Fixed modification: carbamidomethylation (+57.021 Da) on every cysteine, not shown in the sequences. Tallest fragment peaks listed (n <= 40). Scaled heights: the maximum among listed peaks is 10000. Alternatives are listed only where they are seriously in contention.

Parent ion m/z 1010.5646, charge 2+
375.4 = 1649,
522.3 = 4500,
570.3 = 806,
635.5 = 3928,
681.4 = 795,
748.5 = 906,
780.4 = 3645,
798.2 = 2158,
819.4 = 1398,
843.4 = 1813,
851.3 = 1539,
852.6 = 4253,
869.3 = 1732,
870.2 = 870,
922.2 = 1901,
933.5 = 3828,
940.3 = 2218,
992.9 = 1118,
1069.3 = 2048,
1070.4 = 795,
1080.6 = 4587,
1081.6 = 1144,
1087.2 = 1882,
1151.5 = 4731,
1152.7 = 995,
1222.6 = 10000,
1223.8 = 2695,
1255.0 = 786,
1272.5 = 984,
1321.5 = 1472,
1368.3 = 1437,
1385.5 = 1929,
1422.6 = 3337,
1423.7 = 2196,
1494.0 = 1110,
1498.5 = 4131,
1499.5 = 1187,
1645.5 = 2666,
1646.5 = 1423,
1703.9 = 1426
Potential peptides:
  GMGAPLATVAAFNALLFTVR: 99%
Modifications: none; Chemical formula: C93H150N24O24S; Precursor mass error: +8.5 ppm; Explained intensity: 90%; Cleavages seen: 12 of 19; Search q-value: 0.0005; Measured neutral mass: 2019.115 Da
Labelled peaks: 1222.6 is y11 | 1151.5 is y10 | 1080.6 is y9 | 522.3 is y4 | 852.6 is y16++ | 1498.5 is b16 | 635.5 is y5 | 933.5 is y8 | 780.4 is b9-H2O | 1422.6 is y13 | 1223.8 is y11 iso1 | 940.3 is b11 | 1423.7 is y13 iso1 | 798.2 is b9 | 1069.3 is b12-H2O | 1385.5 is b15 | 922.2 is b11-H2O | 1087.2 is b12 | 843.4 is y16-H2O++ | 869.3 is b10 | 851.3 is b10-H2O | 1321.5 is y12 | 1703.9 is y16 | 819.4 is y7 | 1499.5 is b16 iso1 | 1081.6 is y9 iso1 | 1494.0 is y14 | 1152.7 is y10 iso1 | 1272.5 is b14 | 748.5 is y6 | 870.2 is b10 iso1 | 570.3 is a7 | 681.4 is b8-H2O | 1070.4 is b12-H2O iso1

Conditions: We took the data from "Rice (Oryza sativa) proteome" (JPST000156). This sample is of Oryza sativa origin. Recorded for this sample: material: undifferentiated cultured cells; extract: tryptic digest; fraction: IEF fraction 5. Digestion: trypsin. Data acquired on LTQ Orbitrap. Fragment masses are of low resolution, good to about 0.5 m/z.